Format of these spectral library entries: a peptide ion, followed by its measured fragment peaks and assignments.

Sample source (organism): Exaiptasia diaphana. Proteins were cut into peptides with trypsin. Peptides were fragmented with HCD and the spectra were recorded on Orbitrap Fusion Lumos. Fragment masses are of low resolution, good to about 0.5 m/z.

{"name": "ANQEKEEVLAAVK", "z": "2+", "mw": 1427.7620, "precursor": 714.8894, "peak_list": [[129.0, 999, "y1-H2O"], [130.0, 352], [132.1, 221], [147.0, 607, "y1"], [186.1, 281, "b2"], [201.1, 233], [228.1, 315, "y2-H2O"], [243.1, 279], [246.1, 312, "y2"], [258.1, 258], [314.1, 299, "b3"], [317.2, 279, "y3"], [388.2, 290, "y4"], [443.1, 232, "b4"], [464.9, 220, "b8++"], [521.1, 227, "b9++"], [593.2, 312], [601.3, 226], [613.2, 223], [613.9, 452], [622.5, 275, "y11++"], [676.7, 226], [679.4, 347, "y12++"], [683.3, 247, "b6-NH3"], [697.3, 371], [705.5, 257], [706.5, 580], [729.3, 287, "y7"], [844.3, 227], [858.3, 524, "y8"], [859.4, 237, "y8 13C"], [928.4, 411, "b8"], [986.5, 407, "y9"], [987.5, 263, "y9 13C"], [1041.4, 245, "b9"], [1115.5, 304, "y10"], [1184.4, 237], [1185.4, 239], [1242.4, 323], [1243.5, 227]]}
Confidence: 99%

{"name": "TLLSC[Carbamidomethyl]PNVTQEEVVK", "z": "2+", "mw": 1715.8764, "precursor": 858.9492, "peak_list": [[129.1, 483, "y1-H2O"], [130.1, 149], [133.0, 121], [147.1, 161, "y1"], [167.0, 115], [187.1, 621, "a2"], [199.1, 110], [200.1, 113], [201.1, 118], [212.1, 114], [215.1, 741, "b2"], [244.0, 112], [258.1, 123], [328.2, 201, "b3"], [343.1, 132], [397.2, 117, "b4-H2O"], [415.2, 109, "b4"], [426.2, 109], [474.3, 110, "y4"], [571.5, 128], [572.2, 170, "y10++"], [651.5, 112], [652.2, 119, "y11++"], [714.4, 124, "y6-NH3"], [731.4, 136, "y6"], [798.2, 139], [810.4, 250], [832.3, 299, "y7"], [833.3, 124, "y7 13C"], [897.3, 124], [931.4, 145, "y8"], [996.3, 138], [1045.4, 117, "y9"], [1142.5, 999, "y10"], [1143.4, 513, "y10 13C"], [1144.3, 111], [1211.4, 158], [1212.4, 111], [1389.5, 132, "y12"], [1390.5, 112, "y12 13C"]]}
Confidence: 99%

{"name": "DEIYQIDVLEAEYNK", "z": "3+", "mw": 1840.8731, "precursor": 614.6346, "peak_list": [[120.1, 785], [129.1, 593], [130.1, 418], [136.1, 510, "Y immonium"], [147.1, 324, "y1"], [159.1, 427], [185.1, 319], [187.1, 353], [201.1, 410], [215.1, 348], [217.1, 437, "a2"], [243.1, 341, "y2-H2O"], [244.1, 334], [245.0, 760, "b2"], [261.1, 344, "y2"], [292.2, 343], [358.1, 493, "b3"], [424.2, 417, "y3"], [445.1, 325], [508.2, 334], [520.2, 311], [521.2, 340, "b4"], [553.2, 361, "y4"], [593.3, 346], [596.3, 376], [597.3, 555, "y10++"], [603.2, 480], [605.3, 293], [606.3, 357], [624.2, 664, "y5"], [625.2, 287, "y5 13C"], [723.5, 423], [735.3, 332], [750.3, 430], [753.2, 999, "y6"], [754.2, 429, "y6 13C"], [779.2, 312], [787.4, 305], [866.3, 559, "y7"], [867.3, 324, "y7 13C"]]}
Confidence: 99%

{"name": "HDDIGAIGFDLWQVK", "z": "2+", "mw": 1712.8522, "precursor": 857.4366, "peak_list": [[120.1, 620, "F immonium"], [129.1, 701], [130.1, 601], [136.0, 566], [143.1, 500], [147.1, 521, "y1"], [159.1, 975, "W immonium"], [175.1, 434], [200.1, 449], [240.1, 490], [244.1, 441], [246.1, 491, "y2"], [253.1, 897, "b2"], [357.1, 570], [358.1, 454], [368.1, 999, "b3"], [453.1, 523, "a4"], [481.2, 541, "b4"], [528.2, 438], [560.3, 487, "y4"], [609.2, 754, "b6"], [615.5, 445], [673.3, 497, "y5"], [674.2, 493], [722.3, 863, "b7"], [723.3, 458, "b7 13C"], [779.3, 455, "b8"], [788.4, 418, "y6"], [846.4, 549], [848.4, 434, "parent-H2O++"], [902.3, 448], [935.5, 522, "y7"], [966.3, 458], [992.4, 908, "y8"], [993.4, 472, "y8 13C"], [1041.4, 852, "b10"], [1042.4, 546, "b10 13C"], [1154.4, 700, "b11"], [1155.4, 494, "b11 13C"], [1233.5, 587, "y11"]]}
Confidence: 99%